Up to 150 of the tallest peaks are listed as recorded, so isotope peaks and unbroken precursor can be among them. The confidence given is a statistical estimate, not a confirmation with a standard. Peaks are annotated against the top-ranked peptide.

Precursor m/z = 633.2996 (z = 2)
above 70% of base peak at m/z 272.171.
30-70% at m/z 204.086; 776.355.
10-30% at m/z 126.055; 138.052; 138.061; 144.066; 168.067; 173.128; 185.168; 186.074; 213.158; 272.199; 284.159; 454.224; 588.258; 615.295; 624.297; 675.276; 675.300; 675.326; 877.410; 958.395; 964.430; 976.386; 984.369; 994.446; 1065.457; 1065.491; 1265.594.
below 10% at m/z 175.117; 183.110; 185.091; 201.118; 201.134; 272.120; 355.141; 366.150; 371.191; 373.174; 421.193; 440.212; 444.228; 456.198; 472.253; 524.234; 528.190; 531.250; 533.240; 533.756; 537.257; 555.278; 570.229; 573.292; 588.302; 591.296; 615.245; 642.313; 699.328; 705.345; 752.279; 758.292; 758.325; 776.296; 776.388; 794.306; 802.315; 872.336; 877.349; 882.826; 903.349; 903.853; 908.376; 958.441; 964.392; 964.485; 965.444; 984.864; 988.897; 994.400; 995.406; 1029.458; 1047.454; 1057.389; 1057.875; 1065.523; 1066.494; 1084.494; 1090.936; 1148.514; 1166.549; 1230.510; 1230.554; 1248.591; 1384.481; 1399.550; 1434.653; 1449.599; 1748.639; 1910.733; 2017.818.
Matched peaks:
- 175.12: y1 +R
- 272.17: y2 +P
- 444.23: y4 +GD
- 531.25: y5 +S
- 675.30: y7 +SG
- 776.36: y8 +T
- 877.41: y9 +T
- 964.43: y10 +S
- 1065.49: y11 +T
- 533.24: y11^2+
- 1166.55: y12 +T
- 591.30: b6
- 994.45: b11
- 1047.45: y11-H2O
- 524.23: y11-H2O^2+
- 1148.51: y12-H2O
- 183.11: b2-H2O
- 284.16: b3-H2O
- 371.19: b4-H2O
- 573.29: b6-H2O
- 173.13: a2
- 624.30: parent-H2O^2+
- 1265.59: parent
- 1066.49: y11 isotope
Match: VTTSTTSGSGDPR
Reliability: 0.99
Calculated monoisotopic mass: 1264.5895 Da
Precursor mass error: -3.8 ppm
Intensity explained: 40%
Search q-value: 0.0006
Measured neutral mass: 1264.585 Da

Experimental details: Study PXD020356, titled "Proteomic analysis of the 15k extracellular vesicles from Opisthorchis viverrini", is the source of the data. Organism of origin: Opisthorchis viverrini. Conditions of this sample: material: extracellular vesicles pelleting at 15,000 g (microvesicles); extract: EV cargo (luminal) proteins. Proteins were digested with trypsin. Recorded on TripleTOF 6600.